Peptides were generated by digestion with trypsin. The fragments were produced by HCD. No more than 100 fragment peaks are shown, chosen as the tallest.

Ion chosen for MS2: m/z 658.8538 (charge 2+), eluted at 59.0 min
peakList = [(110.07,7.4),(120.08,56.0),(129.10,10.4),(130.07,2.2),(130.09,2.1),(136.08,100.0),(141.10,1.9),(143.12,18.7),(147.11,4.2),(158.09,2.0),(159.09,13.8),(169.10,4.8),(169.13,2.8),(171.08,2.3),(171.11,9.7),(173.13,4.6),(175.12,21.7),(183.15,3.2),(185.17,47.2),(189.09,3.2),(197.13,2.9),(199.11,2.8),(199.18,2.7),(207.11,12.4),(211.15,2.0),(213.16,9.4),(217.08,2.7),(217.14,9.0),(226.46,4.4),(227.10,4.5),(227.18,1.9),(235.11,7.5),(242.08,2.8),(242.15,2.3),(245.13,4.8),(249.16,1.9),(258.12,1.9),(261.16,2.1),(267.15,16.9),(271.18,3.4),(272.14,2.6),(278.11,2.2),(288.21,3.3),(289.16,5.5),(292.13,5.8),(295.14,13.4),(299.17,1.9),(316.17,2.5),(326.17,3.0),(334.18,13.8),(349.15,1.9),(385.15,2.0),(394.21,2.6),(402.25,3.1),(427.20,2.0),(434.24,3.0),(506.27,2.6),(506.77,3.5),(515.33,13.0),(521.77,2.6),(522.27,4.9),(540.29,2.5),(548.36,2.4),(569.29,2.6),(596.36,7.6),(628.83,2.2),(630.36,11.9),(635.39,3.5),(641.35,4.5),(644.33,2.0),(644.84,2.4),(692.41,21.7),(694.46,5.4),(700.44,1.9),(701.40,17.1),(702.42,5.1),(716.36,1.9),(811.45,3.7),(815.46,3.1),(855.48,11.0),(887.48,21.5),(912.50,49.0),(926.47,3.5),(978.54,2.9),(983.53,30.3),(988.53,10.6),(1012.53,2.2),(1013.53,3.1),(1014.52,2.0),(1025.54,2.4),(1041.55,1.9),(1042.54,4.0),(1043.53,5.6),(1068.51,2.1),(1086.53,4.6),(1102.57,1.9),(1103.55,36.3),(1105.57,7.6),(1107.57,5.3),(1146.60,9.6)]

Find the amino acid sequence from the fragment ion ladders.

The precursor appears at m/z 658.8538 with charge 2+; its neutral mass is 1315.693 Da.

Reading the y ions from the C-terminus, with water plus a proton (19.018) as the start:
y1 175.12: +156.10 = R
y2 288.21: +113.09 = L/I
y4 548.36: +260.15 = a mass that would fit F + L/I
y5 635.39: +87.03 = S
y6 692.41: +57.02 = G
y7 855.48: +163.07 = Y
y8 912.50: +57.02 = G
y9 983.53: +71.03 = A
y10 1146.60: +163.07 = Y
The gap from the last y ion to the whole peptide (MH+) is 170.10, which corresponds to a mass that would fit A + V, or G + L/I

Take a proton (1.007) as the start and read the b series from the N-terminus:
b2 171.11: +170.10 = a mass that would fit A + V, or G + L/I
b3 334.18: +163.07 = Y

Result: [170.10 Da]YAGYGS[260.15 Da]LR, incomplete where a mass is shown. I and L are not distinguished.

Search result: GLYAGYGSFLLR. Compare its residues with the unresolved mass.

Gap 170.10 -> GL (170.106)
Gap 260.15 -> FL (260.152)
Its calculated mass is 1315.692 Da, and the precursor gives 1315.693.

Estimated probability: 0.99
Peak annotations: 120.08 imm. F | 136.08 imm. Y | 143.12 a2 | 158.09 y1-NH3 | 171.11 b2 | 175.12 y1 | 199.18 int LL-CO | 207.11 int YA-CO | 227.18 int LL | 235.11 int YA | 261.16 int FL | 271.18 y2-NH3 | 278.11 int GYG | 288.21 y2 | 292.13 int YAG | 316.17 b3-H2O | 334.18 b3 | 349.15 int AGYG | 548.36 y4 | 635.39 y5 | 692.41 y6 | 855.48 y7 | 912.50 y8 | 983.53 y9 | 1146.60 y10